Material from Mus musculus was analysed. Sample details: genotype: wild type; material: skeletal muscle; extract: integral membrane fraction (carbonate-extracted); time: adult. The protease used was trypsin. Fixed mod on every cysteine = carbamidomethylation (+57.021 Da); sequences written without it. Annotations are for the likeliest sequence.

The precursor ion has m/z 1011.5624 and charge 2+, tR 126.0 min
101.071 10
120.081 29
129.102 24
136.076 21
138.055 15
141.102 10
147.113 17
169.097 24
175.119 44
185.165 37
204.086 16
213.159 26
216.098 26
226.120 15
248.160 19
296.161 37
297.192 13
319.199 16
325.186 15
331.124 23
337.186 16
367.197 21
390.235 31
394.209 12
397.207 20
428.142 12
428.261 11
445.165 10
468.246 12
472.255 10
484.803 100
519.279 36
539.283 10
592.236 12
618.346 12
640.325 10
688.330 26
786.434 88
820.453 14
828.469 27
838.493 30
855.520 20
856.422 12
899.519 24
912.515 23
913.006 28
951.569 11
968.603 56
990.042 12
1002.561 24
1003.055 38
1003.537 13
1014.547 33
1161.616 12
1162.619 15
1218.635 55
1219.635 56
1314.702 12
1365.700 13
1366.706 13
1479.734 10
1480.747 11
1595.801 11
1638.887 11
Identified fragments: 120.08 -> immonium F, 175.12 -> y1, 226.12 -> internal PAG, 296.16 -> b3, 325.19 -> internal PAGV, 337.19 -> internal APAP, 367.20 -> b4, 394.21 -> internal PAPAG, 472.26 -> internal PAGVF, 828.47 -> y15 2+, 838.49 -> y7-NH3, 855.52 -> y7, 912.52 -> y17 2+, 951.57 -> y8-NH3, 968.60 -> y8, 1002.56 -> precursor-H2O 2+, 1003.06 -> precursor-NH3 2+, 1314.70 -> y11-NH3, 1638.89 -> y15-NH3
Match: [+27.9949]-VAPAPAGVFTDIPISNIRR (confidence 0.40) / another sequence or form (confidence 0.60)